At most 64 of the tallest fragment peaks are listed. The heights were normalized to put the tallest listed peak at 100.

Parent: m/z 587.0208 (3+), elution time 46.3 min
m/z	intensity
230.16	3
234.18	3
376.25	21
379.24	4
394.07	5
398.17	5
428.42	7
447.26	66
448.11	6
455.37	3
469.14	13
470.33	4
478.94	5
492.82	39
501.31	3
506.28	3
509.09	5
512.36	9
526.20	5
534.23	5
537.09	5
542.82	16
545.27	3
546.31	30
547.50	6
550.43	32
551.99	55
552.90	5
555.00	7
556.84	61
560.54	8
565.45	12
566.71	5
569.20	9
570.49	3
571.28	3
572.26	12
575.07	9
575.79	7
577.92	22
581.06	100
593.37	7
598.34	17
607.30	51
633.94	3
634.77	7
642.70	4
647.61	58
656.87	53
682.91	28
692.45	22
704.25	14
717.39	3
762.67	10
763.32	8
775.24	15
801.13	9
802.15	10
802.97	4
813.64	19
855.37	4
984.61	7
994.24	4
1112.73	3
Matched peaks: 376.25 (y1), 428.42 (b6 2+), 447.26 (y2), 448.11 (y2 isotope), 455.37 (a2), 492.82 (b7 2+), 546.31 (y3), 547.50 (y3 isotope), 556.84 (b8 2+), 581.06 (precursor-H2O 3+), 598.34 (b9-H2O 2+), 607.30 (b9 2+), 656.87 (b10 2+), 692.45 (b11 2+), 855.37 (b6), 984.61 (b7), 1112.73 (b8)
Best hit: (+229.16)-RPSTIAEQTVAK(+229.16)
Confidence in the match: 0.99
Competing matches: none close
Mods: a TMT 6/10/11-plex tag on the N-terminus and a TMT 6/10/11-plex tag on K12
Chemical formula: C71[13C]8H137N19[15N]2O23
Theoretical neutral mass: 1758.0405 Da
Share of listed intensity explained: 50%
Organism: Mus musculus
Order not fixed by the main ion series: R1-A6

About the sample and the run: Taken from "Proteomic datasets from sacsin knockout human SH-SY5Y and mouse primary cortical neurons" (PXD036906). The sample under study is from Mus musculus. The digestion used trypsin. Spectra were acquired by CID fragmentation. Fragment masses are of low resolution, good to about 0.5 m/z.